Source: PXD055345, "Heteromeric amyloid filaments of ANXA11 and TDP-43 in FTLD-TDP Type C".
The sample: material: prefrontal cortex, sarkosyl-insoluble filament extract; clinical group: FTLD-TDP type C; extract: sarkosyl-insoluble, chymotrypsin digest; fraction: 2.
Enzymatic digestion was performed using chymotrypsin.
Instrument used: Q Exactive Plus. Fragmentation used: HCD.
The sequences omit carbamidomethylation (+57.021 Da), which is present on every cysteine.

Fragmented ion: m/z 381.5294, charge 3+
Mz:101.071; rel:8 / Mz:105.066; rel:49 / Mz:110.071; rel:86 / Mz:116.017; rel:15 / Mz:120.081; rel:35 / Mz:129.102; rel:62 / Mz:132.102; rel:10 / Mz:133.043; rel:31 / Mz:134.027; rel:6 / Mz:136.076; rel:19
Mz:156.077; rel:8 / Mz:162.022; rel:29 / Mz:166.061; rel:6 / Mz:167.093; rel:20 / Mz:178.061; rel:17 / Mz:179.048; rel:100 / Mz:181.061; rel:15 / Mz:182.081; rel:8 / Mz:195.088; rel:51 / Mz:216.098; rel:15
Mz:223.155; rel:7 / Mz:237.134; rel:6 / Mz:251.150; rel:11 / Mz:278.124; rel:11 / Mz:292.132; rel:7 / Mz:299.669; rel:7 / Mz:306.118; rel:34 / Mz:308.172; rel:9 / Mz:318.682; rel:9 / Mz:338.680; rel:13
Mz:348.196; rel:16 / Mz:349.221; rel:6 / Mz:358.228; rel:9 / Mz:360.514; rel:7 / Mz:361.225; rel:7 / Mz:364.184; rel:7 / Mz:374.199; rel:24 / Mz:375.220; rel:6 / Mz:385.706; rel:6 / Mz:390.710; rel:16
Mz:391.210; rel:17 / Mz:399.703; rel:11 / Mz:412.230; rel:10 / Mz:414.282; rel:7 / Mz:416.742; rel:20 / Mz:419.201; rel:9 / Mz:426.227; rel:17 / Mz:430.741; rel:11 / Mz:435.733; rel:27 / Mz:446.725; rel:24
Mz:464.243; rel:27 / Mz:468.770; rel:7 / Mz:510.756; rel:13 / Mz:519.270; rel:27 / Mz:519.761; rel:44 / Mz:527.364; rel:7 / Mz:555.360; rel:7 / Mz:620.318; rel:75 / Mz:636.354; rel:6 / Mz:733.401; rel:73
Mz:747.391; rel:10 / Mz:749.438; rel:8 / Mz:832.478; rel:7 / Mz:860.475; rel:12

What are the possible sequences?
SQGHLTRAIC
P(correct): 99%

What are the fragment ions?
179.05 y1, 292.13 y2, 519.27 y4, 620.32 y5, 733.40 y6, 435.73 y7++, 464.24 y8++, 216.10 b2, 390.71 b7++, 426.23 b8++, 519.76 y9-NH3++, 167.09 int GH-CO, 195.09 int GH, 223.16 int HL-CO, 251.15 int HL, 308.17 int GHL, 101.07 Imm-Q, 110.07 Imm-H, 133.04 Imm-C(cam)

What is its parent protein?
Double-stranded RNA-specific adenosine deaminase (ADAR, P55265), residues 1072 to 1081.

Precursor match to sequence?
Calculated m/z 381.5294 implies an error of +0.1 ppm.